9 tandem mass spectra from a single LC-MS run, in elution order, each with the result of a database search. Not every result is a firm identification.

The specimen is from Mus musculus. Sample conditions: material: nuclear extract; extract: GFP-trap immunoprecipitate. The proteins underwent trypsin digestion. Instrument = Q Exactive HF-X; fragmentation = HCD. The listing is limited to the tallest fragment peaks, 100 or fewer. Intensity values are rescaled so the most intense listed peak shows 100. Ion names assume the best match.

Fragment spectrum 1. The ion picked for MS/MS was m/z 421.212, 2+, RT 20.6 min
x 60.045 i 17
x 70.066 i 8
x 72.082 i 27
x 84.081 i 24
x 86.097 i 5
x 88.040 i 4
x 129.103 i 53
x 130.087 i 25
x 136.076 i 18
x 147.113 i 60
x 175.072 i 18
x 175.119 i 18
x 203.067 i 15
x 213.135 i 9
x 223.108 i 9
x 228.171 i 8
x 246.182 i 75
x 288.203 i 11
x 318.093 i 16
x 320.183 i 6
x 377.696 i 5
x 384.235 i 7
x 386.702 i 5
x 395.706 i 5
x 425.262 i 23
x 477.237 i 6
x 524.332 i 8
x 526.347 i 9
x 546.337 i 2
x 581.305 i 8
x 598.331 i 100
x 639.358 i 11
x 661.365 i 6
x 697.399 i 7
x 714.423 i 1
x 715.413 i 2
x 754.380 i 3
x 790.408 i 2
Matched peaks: 72.082 (imm V), 425.262 (y3), 175.072 (a2), 175.119 (y1), 60.045 (a1), 318.093 (b3), 203.067 (b2), 639.358 (y5), 288.203 (y2), 524.332 (y4), 320.183 (y5²⁺), 86.097 (imm L/I), 377.696 (y6²⁺), 88.040 (imm D), 754.380 (y6)
Match: SDDVHLR
Reliability: very strong
Other candidates: n/a
Modified residues: none | Share of listed intensity explained: 29% | Bonds covered: 6 of 6

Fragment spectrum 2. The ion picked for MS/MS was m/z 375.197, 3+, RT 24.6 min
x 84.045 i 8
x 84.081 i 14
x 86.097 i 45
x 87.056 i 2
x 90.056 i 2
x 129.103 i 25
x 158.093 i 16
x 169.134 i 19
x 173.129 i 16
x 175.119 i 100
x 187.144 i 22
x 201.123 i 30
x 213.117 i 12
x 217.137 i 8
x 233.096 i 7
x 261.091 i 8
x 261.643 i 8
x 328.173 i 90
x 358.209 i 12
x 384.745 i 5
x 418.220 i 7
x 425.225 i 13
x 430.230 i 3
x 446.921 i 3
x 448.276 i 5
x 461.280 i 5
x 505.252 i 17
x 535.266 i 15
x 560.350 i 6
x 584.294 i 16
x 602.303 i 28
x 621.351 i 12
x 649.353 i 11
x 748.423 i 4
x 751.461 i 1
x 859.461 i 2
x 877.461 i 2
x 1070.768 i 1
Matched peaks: 175.119 (y1), 328.173 (b3), 602.303 (y5), 505.252 (y4), 158.093 (y1-NH3), 584.294 (y5-H2O), 425.225 (b4), 213.117 (b4²⁺), 261.643 (b5²⁺), 418.220 (y3), 87.056 (a1)
Match: NRGPPPSWGR
Reliability: very strong
Other candidates: n/a
Modified residues: none | Share of listed intensity explained: 52% | Bonds covered: 6 of 9

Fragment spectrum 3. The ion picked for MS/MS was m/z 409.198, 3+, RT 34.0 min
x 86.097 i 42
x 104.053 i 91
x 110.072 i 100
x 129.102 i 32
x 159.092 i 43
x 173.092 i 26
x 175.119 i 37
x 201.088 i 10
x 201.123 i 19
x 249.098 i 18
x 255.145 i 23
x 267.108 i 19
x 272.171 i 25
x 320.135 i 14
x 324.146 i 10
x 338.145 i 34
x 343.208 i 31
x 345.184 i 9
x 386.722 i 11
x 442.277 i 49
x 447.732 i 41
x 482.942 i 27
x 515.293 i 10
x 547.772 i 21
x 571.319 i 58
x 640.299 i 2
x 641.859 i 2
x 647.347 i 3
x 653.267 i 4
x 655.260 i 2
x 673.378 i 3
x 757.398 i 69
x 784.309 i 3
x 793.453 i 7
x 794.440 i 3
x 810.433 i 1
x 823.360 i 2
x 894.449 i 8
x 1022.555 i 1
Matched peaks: 110.072 (imm H), 104.053 (imm M), 757.398 (y6), 571.319 (y5), 442.277 (y4), 159.092 (imm W), 447.732 (y7²⁺), 175.119 (y1), 338.145 (internal AEH), 343.208 (y3), 173.092 (internal AE-CO), 272.171 (y2), 255.145 (y2-NH3), 547.772 (y9²⁺), 267.108 (internal EH), 249.098 (internal EH-H2O), 320.135 (internal AEH-H2O), 324.146 (internal HW), 201.088 (internal AE), 894.449 (y7), 784.309 (b6), 655.260 (b5)
Match: MAEHWEVAPR
Reliability: very strong
Other candidates: n/a
Modified residues: none | Share of listed intensity explained: 80% | Bonds covered: 8 of 9

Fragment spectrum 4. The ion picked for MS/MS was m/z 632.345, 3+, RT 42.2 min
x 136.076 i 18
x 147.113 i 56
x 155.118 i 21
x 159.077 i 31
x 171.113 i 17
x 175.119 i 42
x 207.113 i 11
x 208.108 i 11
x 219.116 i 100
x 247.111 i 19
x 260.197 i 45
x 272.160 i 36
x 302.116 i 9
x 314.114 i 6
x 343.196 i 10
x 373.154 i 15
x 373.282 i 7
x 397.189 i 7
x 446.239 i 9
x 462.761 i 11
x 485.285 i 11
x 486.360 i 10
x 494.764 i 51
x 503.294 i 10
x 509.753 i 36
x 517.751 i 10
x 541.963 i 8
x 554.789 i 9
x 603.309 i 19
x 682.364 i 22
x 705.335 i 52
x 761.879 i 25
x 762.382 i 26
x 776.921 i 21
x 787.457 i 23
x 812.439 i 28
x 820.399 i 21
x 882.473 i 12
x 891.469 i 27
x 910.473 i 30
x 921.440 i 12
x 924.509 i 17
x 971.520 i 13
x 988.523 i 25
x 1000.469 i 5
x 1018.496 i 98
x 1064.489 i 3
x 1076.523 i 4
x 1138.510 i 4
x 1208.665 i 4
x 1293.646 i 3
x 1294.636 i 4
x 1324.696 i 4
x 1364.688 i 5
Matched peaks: 147.113 (y1), 705.335 (b14²⁺), 260.197 (y2), 272.160 (b3), 159.077 (b2), 812.439 (y15²⁺), 762.382 (b15²⁺ 13C), 761.879 (b15²⁺), 787.457 (y7), 776.921 (y14²⁺), 924.509 (y8), 971.520 (b10), 462.761 (y8²⁺), 343.196 (b4), 486.360 (y4), 554.789 (b11²⁺), 541.963 (y15³⁺), 373.282 (y3), 1294.636 (b13), 1208.665 (y11)
Match: TGLATKDGNLHEGDIILK
Reliability: very strong
Other candidates: n/a
Modified residues: none | Share of listed intensity explained: 38% | Bonds covered: 11 of 17
Probable second peptide in the scan: LRGPSGGGVEPPLSQYQR, charge 3, m/z 633.33; its peaks: 175.119 (y1), 682.364 (b8), 891.469 (y7), 910.473 (b10), 988.523 (y8)

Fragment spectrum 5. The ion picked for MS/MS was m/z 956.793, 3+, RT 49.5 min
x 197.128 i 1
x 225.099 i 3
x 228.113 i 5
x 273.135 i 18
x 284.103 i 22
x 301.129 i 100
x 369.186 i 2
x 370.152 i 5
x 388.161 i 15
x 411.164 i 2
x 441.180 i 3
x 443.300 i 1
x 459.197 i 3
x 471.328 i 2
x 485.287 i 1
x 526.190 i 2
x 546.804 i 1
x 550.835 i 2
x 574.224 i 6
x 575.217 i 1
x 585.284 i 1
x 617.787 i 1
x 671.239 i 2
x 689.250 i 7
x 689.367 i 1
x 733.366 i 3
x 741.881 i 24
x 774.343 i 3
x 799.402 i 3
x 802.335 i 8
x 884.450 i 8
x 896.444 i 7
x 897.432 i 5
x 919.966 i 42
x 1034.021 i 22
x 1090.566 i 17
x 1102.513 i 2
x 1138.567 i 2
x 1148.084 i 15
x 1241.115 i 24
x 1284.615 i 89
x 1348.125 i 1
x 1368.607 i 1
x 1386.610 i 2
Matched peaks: 301.129 (b2), 1284.615 (y22²⁺), 919.966 (y15²⁺), 741.881 (y11²⁺), 1241.115 (y21²⁺), 1034.021 (y17²⁺), 273.135 (a2), 1090.566 (y18²⁺), 388.161 (b3), 1148.084 (y19²⁺), 802.335 (b7), 884.450 (y14²⁺), 689.250 (b6), 574.224 (b5), 370.152 (b3-H2O), 459.197 (b4), 225.099 (internal HS), 441.180 (b4-H2O), 799.402 (y12²⁺), 774.343 (a7), 733.366 (y11-NH3²⁺), 671.239 (b6-H2O), 1386.610 (b13), 411.164 (internal HSAD), 1368.607 (b13-H2O)
Match: YHSADDILDAGLDQQQRPQYIHER
Reliability: strong
Other candidates: n/a
Modified residues: none | Share of listed intensity explained: 87% | Bonds covered: 10 of 23

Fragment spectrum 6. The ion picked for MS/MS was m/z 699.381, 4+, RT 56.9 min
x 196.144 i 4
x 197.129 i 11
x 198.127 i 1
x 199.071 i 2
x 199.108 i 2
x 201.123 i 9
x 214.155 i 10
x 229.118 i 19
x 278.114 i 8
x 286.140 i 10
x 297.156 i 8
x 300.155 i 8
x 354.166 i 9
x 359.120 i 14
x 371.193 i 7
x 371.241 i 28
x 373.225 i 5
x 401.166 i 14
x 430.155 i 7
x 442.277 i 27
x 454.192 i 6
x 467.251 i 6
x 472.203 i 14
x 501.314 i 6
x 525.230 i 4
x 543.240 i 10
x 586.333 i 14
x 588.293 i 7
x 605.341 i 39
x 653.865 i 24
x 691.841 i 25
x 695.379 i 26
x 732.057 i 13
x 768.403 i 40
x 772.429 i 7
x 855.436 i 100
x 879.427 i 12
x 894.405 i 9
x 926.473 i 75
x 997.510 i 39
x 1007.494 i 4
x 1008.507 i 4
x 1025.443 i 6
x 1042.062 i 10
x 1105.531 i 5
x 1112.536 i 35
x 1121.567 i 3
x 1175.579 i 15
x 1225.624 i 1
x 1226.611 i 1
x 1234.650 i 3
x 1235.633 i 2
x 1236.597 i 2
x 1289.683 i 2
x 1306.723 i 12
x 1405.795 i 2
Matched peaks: 605.341 (y10²⁺), 653.865 (y11²⁺), 1306.723 (y11), 214.155 (a2), 1042.062 (y18²⁺), 354.166 (b3-NH3), 371.193 (b3), 467.251 (b4-NH3), 501.314 (y4), 373.225 (y3), 1121.567 (b10-H2O), 1234.650 (b11-H2O), 1235.633 (b11-NH3), 1405.795 (y12)
Match: QLELVEPSGWIHVPLTDNHKKPTR
Reliability: strong
Other candidates: n/a
Modified residues: none | Share of listed intensity explained: 17% | Bonds covered: 7 of 23

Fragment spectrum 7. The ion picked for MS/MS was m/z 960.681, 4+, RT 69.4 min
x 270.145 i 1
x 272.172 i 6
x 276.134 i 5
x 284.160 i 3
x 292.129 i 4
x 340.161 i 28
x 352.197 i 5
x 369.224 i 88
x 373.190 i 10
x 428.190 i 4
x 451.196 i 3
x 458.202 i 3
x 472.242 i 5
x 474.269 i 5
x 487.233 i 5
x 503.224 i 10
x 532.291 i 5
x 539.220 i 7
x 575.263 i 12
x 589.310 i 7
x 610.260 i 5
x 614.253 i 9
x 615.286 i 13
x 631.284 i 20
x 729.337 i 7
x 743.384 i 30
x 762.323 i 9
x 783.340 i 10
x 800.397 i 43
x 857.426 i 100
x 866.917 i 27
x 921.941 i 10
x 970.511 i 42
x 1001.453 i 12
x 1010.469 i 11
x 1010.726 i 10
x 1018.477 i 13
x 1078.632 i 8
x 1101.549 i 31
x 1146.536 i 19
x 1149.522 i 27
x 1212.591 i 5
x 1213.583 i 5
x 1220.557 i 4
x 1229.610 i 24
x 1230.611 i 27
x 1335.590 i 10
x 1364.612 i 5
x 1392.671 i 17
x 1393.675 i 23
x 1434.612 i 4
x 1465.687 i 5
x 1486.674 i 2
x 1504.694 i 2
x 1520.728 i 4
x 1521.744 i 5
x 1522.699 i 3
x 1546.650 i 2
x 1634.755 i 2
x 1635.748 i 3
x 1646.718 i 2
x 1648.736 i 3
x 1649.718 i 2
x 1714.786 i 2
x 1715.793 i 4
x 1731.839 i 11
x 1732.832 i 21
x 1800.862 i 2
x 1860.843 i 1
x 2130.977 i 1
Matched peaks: 1149.522 (y11), 575.263 (y11²⁺), 1001.453 (b19²⁺), 1335.590 (y13), 373.190 (y7-H2O²⁺), 474.269 (y4), 472.242 (b5), 1220.557 (y12), 2130.977 (b20)
Match: VDTGVILEEGELKDDGEDSEM(+15.99)QVDAPSDSSAMAQQK
Reliability: weak
Other candidates: n/a
Probable second peptide in the scan: MIQNQNAAFQPNQYQMLGGPGGYPPR, charge 3, m/z 959.79; its peaks: 272.172 (y2), 369.224 (y3), 487.233 (b4), 532.291 (y4), 589.310 (y5), 729.337 (b6), 743.384 (y7), 857.426 (y9), 970.511 (y10), 1018.477 (b9), 1101.549 (y11), 1146.536 (b10), 1229.610 (y12), 1392.671 (y13), 1520.728 (y14), 1731.839 (y16)

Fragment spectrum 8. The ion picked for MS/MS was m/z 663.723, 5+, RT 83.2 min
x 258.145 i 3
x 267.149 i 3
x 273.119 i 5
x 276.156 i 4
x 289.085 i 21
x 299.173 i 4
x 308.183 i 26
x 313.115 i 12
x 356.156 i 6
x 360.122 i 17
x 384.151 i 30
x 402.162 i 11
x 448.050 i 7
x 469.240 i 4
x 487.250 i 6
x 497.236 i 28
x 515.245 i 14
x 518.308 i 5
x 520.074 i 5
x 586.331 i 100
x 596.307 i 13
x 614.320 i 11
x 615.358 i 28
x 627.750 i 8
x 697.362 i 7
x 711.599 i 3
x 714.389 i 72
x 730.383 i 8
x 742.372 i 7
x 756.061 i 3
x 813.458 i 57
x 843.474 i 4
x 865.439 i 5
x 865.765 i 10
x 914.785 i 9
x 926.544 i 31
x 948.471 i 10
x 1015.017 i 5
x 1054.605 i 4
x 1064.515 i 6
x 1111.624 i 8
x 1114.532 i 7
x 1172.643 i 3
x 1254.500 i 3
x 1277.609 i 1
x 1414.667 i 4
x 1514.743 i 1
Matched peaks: 615.358 (y5), 308.183 (y5²⁺), 289.085 (b2), 360.122 (b3), 730.383 (y6), 865.439 (y21³⁺), 518.308 (y4), 1015.017 (y16²⁺), 843.474 (y7)
Match: (+42.01)-MDALTFDDVHVHFTREEWSLLDPSQKR
Reliability: strong
Other candidates: n/a
Modified residues: acetylation on the N-terminus | Share of listed intensity explained: 19% | Bonds covered: 8 of 26

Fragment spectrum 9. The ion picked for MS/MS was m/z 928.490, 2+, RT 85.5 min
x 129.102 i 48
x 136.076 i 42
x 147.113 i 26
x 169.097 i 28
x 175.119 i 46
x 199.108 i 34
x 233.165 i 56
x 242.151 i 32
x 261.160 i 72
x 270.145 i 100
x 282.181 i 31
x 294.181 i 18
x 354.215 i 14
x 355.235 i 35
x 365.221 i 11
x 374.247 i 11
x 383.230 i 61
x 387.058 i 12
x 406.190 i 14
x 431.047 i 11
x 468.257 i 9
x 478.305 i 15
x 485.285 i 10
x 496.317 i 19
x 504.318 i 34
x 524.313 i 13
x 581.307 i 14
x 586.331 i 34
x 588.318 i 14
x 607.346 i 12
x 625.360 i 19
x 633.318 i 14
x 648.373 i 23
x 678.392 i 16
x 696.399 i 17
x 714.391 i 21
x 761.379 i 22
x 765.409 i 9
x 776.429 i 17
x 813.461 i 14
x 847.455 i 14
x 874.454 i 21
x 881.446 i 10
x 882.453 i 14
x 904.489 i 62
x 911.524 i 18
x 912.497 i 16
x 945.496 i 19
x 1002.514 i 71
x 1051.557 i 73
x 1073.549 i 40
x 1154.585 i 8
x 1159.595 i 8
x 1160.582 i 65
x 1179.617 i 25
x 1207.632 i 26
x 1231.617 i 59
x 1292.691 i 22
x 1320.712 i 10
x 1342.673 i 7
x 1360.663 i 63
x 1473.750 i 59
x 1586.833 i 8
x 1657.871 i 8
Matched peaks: 270.145 (b3), 1002.514 (y10), 1160.582 (y12), 1360.663 (y14), 383.230 (b4), 1231.617 (y13), 1473.750 (y15), 175.119 (y1), 1073.549 (y11), 355.235 (a4), 199.108 (b2), 242.151 (a3), 282.181 (internal PAI), 169.097 (internal PA), 761.379 (y7), 874.454 (y8), 945.496 (y9), 496.317 (b5), 625.360 (b6), 696.399 (b7), 678.392 (b7-H2O), 478.305 (b5-H2O), 406.190 (y4), 633.318 (y6), 524.313 (internal PAILE), 607.346 (b6-H2O), 365.221 (b4-H2O), 765.409 (b8-H2O), 1586.833 (y16), 1657.871 (y17), 1342.673 (y14-H2O)
Match: TPAILEASAGAIQNLCAGR
Reliability: very strong
Other candidates: n/a
Modified residues: none | Share of listed intensity explained: 55% | Bonds covered: 14 of 18